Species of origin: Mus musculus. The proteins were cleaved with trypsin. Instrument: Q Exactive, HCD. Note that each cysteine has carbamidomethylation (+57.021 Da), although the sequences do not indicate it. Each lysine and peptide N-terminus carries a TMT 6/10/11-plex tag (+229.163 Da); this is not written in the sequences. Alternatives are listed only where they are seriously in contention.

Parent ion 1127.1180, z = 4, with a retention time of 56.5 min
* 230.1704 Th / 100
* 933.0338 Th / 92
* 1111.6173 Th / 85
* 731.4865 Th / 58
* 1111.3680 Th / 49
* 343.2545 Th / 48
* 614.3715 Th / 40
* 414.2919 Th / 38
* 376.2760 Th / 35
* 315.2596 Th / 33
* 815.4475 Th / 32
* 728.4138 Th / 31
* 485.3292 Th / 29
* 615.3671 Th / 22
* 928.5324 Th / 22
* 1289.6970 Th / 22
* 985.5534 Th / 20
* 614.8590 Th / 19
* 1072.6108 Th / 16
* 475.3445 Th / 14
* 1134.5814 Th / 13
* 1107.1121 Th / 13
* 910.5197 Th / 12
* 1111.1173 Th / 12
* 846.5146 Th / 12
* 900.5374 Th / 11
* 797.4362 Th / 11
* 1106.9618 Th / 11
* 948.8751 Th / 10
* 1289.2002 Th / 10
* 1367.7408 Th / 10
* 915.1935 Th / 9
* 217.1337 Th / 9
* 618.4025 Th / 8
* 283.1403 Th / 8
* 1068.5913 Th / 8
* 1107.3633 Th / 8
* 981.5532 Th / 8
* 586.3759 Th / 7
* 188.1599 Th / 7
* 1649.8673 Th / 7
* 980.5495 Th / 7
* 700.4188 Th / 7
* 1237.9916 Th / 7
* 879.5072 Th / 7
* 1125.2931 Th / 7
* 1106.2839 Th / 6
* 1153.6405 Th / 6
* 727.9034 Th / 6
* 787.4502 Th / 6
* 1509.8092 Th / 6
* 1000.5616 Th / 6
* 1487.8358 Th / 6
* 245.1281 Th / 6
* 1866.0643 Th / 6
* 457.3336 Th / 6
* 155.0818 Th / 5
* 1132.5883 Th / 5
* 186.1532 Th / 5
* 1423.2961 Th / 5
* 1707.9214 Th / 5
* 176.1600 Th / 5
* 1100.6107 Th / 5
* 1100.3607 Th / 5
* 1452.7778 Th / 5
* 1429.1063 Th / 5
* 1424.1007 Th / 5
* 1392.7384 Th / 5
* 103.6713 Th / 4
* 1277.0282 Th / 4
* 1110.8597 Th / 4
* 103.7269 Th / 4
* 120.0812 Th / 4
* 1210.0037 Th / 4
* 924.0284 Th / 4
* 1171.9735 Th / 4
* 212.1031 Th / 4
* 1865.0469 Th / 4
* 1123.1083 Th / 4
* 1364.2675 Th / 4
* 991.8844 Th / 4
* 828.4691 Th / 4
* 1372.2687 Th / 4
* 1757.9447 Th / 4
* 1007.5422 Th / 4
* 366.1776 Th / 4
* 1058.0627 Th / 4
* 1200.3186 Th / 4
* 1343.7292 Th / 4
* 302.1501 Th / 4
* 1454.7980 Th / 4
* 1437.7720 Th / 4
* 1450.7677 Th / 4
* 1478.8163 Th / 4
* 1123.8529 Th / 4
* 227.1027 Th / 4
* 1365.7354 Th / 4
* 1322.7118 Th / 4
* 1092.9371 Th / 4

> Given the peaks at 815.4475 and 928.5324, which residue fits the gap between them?
A gap of 113.0849 fits leucine or isoleucine (L/I), residue mass 113.0841.

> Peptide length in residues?
The peptide has 37 residues.

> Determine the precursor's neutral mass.
Neutral mass = 4 × (m/z − 1.00728) = 4504.443 Da.

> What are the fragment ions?
m/z 376.2760: y1
m/z 475.3445: y2
m/z 618.4025: y3
m/z 731.4865: y4
m/z 846.5146: y5
m/z 1072.6108: y7
m/z 614.8590: y8^2
m/z 1454.7980: y10
m/z 727.9034: y10^2
m/z 1865.0469: y14
m/z 933.0338: y14^2
m/z 1068.5913: y16^2
m/z 915.1935: y22^3
m/z 948.8751: y23^3
m/z 991.8844: y24^3
m/z 1106.2839: y27^3
m/z 1125.2931: y28^3
m/z 343.2545: b1
m/z 414.2919: b2
m/z 485.3292: b3
m/z 614.3715: b4
m/z 728.4138: b5
m/z 815.4475: b6
m/z 928.5324: b7
m/z 985.5534: b8
m/z 1132.5883: b9
m/z 1437.7720: y10-NH3
m/z 924.0284: y14-H2O^2
m/z 1478.8163: y24-NH3^2
m/z 797.4362: b6-H2O
m/z 910.5197: b7-H2O
m/z 315.2596: a1
m/z 457.3336: a3
m/z 586.3759: a4
m/z 700.4188: a5
m/z 787.4502: a6
m/z 900.5374: a7
m/z 1111.1173: p-CH4SO^4
m/z 155.0818: GP internal
m/z 212.1031: PN internal
m/z 217.1337: PF-CO internal
m/z 227.1027: PE internal
m/z 245.1281: PF internal
m/z 283.1403: PNA internal
m/z 302.1501: GPF internal
m/z 120.0812: imm(F)
m/z 230.1704: whole tag
m/z 1111.3680: p-CH4SO^4 isotope
m/z 1111.6173: p-CH4SO^4 2nd isotope
m/z 1866.0643: y14 isotope

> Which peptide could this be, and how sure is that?
IAAENSIGM[Oxidation]GPFVETPNALVIRDPITVPERPEDLE[Methyl]VK
Conf.: 85%
Runners-up: none

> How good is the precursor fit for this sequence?
The expected m/z is 1127.1146, making the error +3.0 ppm.

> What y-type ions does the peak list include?
y1, y2, y3, y4, y5, y7, y8, y10, y14, y16, y22, y23, y24, y27 and y28.

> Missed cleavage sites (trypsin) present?
1 in total, after R22.

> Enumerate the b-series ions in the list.
b1, b2, b3, b4, b5, b6, b7, b8 and b9.